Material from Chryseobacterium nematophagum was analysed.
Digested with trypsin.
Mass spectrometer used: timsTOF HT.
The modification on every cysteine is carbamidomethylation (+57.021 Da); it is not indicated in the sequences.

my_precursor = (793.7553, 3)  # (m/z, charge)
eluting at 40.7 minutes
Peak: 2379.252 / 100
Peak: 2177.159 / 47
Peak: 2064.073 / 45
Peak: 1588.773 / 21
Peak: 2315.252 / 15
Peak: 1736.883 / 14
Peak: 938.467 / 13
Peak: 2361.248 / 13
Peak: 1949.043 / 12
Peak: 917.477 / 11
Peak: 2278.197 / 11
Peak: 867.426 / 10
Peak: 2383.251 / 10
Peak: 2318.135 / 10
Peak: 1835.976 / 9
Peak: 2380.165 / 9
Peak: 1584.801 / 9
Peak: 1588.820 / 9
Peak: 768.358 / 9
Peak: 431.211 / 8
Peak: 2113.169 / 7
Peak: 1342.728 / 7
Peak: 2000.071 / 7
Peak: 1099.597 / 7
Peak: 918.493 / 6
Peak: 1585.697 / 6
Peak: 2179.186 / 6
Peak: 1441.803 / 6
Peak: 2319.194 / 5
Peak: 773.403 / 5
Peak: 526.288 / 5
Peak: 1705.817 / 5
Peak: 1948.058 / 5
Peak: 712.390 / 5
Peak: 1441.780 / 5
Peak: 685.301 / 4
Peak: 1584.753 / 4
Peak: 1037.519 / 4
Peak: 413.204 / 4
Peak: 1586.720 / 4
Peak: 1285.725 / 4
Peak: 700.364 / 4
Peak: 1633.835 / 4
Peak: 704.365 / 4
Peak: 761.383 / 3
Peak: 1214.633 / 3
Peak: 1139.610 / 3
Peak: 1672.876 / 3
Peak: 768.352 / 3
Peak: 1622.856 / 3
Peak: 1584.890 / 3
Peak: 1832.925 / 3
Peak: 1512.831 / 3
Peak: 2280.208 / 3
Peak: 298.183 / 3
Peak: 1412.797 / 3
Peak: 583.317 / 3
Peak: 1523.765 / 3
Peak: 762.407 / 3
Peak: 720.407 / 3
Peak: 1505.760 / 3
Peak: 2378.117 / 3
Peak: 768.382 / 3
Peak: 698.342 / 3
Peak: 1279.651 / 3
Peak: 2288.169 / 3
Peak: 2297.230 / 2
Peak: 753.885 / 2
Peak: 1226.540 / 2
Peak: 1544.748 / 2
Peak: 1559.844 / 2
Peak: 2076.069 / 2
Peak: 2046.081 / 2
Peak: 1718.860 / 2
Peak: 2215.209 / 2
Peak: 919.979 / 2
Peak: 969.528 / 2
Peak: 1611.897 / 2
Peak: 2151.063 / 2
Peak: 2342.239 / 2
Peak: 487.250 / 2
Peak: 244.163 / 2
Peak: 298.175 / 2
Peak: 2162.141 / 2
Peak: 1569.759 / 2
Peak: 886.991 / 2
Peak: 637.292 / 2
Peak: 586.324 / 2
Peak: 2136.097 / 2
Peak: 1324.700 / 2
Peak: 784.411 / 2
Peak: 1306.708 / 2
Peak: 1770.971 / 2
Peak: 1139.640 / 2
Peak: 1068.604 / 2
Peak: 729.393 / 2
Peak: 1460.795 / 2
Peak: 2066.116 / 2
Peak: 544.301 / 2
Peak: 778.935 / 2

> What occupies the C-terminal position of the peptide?
Lysine, symbol K.

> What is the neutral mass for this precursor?
Result 2378.244 Da; calc: (m/z − 1.00728) × 3.

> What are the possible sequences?
#1 TTIDLVNVKDDKVAVTM[Oxidation]EFPK | confident

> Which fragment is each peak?
244.163 y2, 768.358 y6, 867.426 y7, 938.467 y8, 1037.519 y9, 583.317 y10(2+), 698.342 y12(2+), 1523.765 y13, 762.407 y13(2+), 1622.856 y14, 1736.883 y15, 1835.976 y16, 918.493 y16(2+), 1949.043 y17, 2064.073 y18, 2177.159 y19, 2278.197 y20, 1139.610 y20(2+), 431.211 b4, 544.301 b5, 1099.597 b10, 1214.633 b11, 1342.728 b12, 1441.780 b13, 1512.831 b14, 1611.897 b15, 2136.097 b19, 704.365 y6-64, 1505.760 y13-18, 753.885 y13-17(2+), 1718.860 y15-18, 2000.071 y18-64, 2046.081 y18-18, 2113.169 y19-64, 298.175 b3-18, 413.204 b4-18, 526.288 b5-18, 1324.700 b12-18, 712.390 b13-18(2+), 2379.252 precursor, 487.250 int KDDK

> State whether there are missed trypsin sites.
2 missed: after K9 and K12.